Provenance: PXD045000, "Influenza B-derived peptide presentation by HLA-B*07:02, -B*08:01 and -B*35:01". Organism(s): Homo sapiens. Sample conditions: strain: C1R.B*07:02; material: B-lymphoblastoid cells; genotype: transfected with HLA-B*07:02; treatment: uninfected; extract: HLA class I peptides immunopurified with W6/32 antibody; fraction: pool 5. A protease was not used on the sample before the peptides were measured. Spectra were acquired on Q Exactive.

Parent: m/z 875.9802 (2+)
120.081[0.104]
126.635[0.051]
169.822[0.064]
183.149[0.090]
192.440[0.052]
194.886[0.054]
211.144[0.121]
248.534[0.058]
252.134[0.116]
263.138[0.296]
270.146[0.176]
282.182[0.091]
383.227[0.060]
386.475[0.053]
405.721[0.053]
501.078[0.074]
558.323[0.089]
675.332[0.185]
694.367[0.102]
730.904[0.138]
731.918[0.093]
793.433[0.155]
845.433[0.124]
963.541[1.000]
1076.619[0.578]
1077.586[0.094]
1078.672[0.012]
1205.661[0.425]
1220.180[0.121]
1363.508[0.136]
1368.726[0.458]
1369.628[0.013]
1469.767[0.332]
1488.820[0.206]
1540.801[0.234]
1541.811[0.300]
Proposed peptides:
1. LPATYEIGIVRQFPF (high)
Modified residues: none; Calculated monoisotopic mass: 1749.9454 Da; Mass error: +0.3 ppm; Share of listed intensity explained: 82%; Backbone bonds with an ion: 10 of 14; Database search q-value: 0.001; From protein: Polyamine-transporting ATPase 13A3 (ATP13A3, Q9H7F0); Taxon: Homo sapiens; Order not fixed by the main ion series: L1-P2, R11-F13, P14-F15
Fragment annotation:
120.081[0.104] immonium F
126.635[0.051] ?
169.822[0.064] ?
183.149[0.090] a_2
192.440[0.052] ?
194.886[0.054] ?
211.144[0.121] b_2
248.534[0.058] ?
252.134[0.116] PAT-H2O internal
263.138[0.296] y_2
270.146[0.176] PAT internal
282.182[0.091] b_3
383.227[0.060] b_4
386.475[0.053] ?
405.721[0.053] ?
501.078[0.074] ?
558.323[0.089] ?
675.332[0.185] b_6
694.367[0.102] y_5
730.904[0.138] ?
731.918[0.093] ?
793.433[0.155] y_6
845.433[0.124] b_8
963.541[1.000] y_8
1076.619[0.578] y_9
1077.586[0.094] ?
1078.672[0.012] ?
1205.661[0.425] y_10
1220.180[0.121] ?
1363.508[0.136] ?
1368.726[0.458] y_11
1369.628[0.013] ?
1469.767[0.332] y_12
1488.820[0.206] b_13
1540.801[0.234] y_13
1541.811[0.300] y_13 13C